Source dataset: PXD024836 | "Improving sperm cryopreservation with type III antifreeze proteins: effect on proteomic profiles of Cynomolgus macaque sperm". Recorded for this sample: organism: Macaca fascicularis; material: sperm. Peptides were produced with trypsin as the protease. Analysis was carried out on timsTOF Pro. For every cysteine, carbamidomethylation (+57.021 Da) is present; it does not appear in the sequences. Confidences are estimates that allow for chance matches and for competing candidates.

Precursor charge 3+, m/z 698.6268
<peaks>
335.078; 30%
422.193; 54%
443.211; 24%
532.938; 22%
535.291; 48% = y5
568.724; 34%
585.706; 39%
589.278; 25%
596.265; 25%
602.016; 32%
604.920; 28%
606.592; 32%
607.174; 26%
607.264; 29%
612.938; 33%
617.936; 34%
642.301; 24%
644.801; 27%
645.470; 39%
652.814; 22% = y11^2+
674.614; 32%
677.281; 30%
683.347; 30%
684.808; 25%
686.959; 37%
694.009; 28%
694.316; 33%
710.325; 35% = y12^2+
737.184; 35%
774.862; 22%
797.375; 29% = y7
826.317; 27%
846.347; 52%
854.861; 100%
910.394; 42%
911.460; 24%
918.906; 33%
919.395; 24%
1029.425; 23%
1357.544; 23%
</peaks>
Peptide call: EEQCQDHQELDFISGMK
How sure: medium, 65%
Observed mass: 2092.859 Da